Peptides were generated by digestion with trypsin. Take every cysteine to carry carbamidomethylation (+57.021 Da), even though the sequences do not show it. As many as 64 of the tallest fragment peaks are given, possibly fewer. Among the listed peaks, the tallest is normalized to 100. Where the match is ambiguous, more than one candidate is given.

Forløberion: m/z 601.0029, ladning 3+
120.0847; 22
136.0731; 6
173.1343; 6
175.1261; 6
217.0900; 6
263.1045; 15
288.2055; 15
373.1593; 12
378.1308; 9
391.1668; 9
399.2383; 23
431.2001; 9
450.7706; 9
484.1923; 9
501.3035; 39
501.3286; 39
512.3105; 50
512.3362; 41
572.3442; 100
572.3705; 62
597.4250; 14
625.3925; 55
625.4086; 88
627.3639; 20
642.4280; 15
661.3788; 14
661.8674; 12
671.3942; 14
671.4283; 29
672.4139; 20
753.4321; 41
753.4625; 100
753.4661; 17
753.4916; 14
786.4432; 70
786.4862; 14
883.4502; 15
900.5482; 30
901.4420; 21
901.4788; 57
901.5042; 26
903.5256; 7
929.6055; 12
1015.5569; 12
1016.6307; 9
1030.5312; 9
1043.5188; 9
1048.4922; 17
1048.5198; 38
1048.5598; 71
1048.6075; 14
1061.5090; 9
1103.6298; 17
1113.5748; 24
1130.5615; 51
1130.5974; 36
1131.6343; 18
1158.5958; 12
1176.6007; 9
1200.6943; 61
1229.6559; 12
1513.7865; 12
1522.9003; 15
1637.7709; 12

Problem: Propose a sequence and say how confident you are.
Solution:
1. RIELIQFDDVANVLR, probability 99%

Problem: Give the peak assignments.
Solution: 263.10 int FD; 288.21 y2; 378.13 int FDD; 399.24 b3; 450.77 b7^2+; 512.31 b4; 572.34 y5; 625.41 b5; 671.43 y6; 753.46 b6; 786.44 y7; 883.45 y8-18; 901.48 y8; 1015.56 b8; 1030.53 y9-18; 1048.56 y9; 1113.57 b9-17; 1130.60 b9; 1158.60 y10-18; 1176.60 y10; 1229.66 b10; 1513.79 b13

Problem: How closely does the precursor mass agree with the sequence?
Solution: Calculated m/z: 601.0037; error: -1.4 ppm.

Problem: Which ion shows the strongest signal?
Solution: You are looking at y5 at m/z 572.3442, which corresponds to the last 5 residues (ANVLR), charge 1+.